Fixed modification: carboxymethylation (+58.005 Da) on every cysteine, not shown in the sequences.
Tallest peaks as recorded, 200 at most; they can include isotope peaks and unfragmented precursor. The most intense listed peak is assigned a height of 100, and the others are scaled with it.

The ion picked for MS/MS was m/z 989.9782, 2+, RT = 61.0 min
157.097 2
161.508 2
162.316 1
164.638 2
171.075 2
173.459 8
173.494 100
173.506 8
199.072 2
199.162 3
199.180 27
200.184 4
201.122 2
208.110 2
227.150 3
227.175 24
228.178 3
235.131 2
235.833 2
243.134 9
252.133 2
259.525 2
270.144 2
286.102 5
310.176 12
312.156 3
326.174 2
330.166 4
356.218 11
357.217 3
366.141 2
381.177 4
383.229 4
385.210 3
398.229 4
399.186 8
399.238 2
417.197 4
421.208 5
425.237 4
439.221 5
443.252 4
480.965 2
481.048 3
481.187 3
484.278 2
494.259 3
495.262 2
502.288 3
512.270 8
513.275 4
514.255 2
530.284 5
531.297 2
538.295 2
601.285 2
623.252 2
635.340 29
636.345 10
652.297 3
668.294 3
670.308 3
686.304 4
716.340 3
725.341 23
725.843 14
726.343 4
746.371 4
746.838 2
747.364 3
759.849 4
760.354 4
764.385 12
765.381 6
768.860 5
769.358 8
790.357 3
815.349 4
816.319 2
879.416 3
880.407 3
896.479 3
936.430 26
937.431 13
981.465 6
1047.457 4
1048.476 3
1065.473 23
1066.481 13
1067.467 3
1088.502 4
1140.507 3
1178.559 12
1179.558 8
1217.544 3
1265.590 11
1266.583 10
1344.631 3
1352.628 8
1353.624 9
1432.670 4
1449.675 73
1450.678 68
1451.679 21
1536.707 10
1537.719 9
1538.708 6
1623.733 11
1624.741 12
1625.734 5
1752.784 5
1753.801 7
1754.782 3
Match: ILESSPSSLEGDEPVEYK (confidence 0.99)
Mods: none | Molecular formula: C86H135N19O34 | Matched intensity: 71% | Bonds covered: 14 of 17 | Neutral mass: 1977.942 Da | Stretches of unproven order: P14-V15, Y17-K18
Annotation:
- a2, 199.180
- a2 isotope, 200.184
- internal SL, 201.122
- b2, 227.175
- b2 isotope, 228.178
- internal LE, 243.134
- y2, 310.176
- internal LES-H2O, 312.156
- internal EPV, 326.174
- internal LES, 330.166
- b3, 356.218
- internal PSSL, 385.210
- internal LESS, 417.197
- y3-H2O, 421.208
- b4-H2O, 425.237
- y3, 439.221
- b4, 443.252
- a5, 502.288
- b5-H2O, 512.270
- b5-H2O isotope, 513.275
- internal PSSLE, 514.255
- b5, 530.284
- y5, 635.340
- y5 isotope, 636.345
- y12-NH3^2, 668.294
- y13-H2O^2, 716.340
- y13^2, 725.341
- y13^2 isotope, 725.843
- y13^2 2nd isotope, 726.343
- y6-H2O, 746.371
- y6-NH3, 747.364
- y14-H2O^2, 759.849
- y14-NH3^2, 760.354
- y6, 764.385
- y14^2, 768.860
- y14^2 isotope, 769.358
- y7, 879.416
- b9-H2O, 896.479
- y8, 936.430
- y8 isotope, 937.431
- parent-NH3^2, 981.465
- y9-H2O, 1047.457
- y9, 1065.473
- y9 isotope, 1066.481
- y10, 1178.559
- y10 isotope, 1179.558
- y11, 1265.590
- y11 isotope, 1266.583
- b13, 1344.631
- y12, 1352.628
- y12 isotope, 1353.624
- y13, 1449.675
- y13 isotope, 1450.678
- y13 2nd isotope, 1451.679
- y14, 1536.707
- y14 isotope, 1537.719
- y15, 1623.733
- y15 isotope, 1624.741
- y15 2nd isotope, 1625.734
- y16, 1752.784
- y16 isotope, 1753.801

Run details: The analysed material came from Sus scrofa. Sample details: material: small intestinal submucosa; treatment: decellularized (commercial). Proteolysis was carried out with trypsin. Spectra were acquired on Orbitrap Fusion.